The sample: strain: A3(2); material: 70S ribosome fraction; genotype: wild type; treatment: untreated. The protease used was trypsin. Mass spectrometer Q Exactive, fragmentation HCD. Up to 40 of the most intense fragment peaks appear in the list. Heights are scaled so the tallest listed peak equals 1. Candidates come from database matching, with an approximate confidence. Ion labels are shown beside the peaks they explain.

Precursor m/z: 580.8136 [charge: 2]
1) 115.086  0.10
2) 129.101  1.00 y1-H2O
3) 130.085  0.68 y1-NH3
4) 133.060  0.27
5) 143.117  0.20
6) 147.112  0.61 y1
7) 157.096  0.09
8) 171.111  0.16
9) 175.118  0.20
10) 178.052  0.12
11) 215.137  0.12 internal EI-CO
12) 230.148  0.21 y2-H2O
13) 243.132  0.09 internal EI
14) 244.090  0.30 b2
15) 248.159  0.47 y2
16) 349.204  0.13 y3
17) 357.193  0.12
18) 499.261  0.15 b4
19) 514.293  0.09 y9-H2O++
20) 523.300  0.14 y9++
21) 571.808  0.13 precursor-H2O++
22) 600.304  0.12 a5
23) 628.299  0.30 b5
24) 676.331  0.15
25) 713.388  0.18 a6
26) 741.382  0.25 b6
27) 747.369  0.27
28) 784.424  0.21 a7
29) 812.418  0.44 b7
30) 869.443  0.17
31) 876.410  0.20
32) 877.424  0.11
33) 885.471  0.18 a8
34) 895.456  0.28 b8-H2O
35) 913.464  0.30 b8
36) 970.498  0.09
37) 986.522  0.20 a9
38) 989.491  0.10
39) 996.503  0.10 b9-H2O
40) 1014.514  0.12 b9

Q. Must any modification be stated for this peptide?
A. Negative.

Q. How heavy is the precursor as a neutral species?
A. A neutral mass of 1159.613 Da follows from (m/z − 1.00728) × 2.

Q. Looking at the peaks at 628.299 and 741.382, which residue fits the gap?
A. The gap amounts to 113.083; the matching residue is leucine or isoleucine (L/I) at residue mass 113.084.

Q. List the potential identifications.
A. DQVREIATTK - high

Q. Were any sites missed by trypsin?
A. 1 in total, after R4.

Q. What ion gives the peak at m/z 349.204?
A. The peak at m/z 349.204 comes from y3, that is, the last 3 residues (TTK), charge 1+.